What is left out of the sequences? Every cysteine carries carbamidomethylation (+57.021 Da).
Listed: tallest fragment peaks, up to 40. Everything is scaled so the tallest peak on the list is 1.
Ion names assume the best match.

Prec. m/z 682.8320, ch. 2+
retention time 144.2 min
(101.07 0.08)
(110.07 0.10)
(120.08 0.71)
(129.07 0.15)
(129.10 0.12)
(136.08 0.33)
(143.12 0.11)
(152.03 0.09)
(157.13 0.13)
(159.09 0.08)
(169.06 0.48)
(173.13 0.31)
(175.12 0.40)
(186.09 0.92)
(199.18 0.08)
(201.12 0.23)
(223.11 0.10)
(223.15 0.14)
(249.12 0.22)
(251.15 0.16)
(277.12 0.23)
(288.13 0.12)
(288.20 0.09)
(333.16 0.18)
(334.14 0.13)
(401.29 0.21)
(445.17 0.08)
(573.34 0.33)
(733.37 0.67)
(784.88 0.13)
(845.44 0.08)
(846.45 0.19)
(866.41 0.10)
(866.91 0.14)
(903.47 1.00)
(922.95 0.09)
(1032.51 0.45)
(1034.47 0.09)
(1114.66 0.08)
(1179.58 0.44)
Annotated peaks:
101.07	imm. Q
120.08	imm. F
169.06	b2-NH3
175.12	y1
186.09	b2
249.12	internal FE-CO
277.12	internal FE
288.20	y2
333.16	b3
334.14	internal FEG
401.29	y3
445.17	b4-NH3
573.34	y5
733.37	y6
846.45	y7
903.47	y8
1032.51	y9
1179.58	y10
Proposed sequence: GQFEGLCGDLLR [99%]
Calculated mass: 1363.6554 Da | Precursor error: -4.4 ppm | Share of listed intensity explained: 70% | Observed mass: 1363.649 Da

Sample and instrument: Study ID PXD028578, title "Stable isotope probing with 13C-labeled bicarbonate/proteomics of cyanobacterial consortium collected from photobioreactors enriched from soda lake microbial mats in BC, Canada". In terms of species, the sample is from Phormidium sp. OSCR. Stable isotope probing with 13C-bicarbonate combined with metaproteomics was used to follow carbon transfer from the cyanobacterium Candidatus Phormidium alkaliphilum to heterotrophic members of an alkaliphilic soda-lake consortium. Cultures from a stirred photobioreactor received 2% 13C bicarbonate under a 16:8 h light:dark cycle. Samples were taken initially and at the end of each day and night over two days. Proteins were cut into peptides with trypsin. Tandem mass spectra were obtained on Q Exactive by means of HCD fragmentation.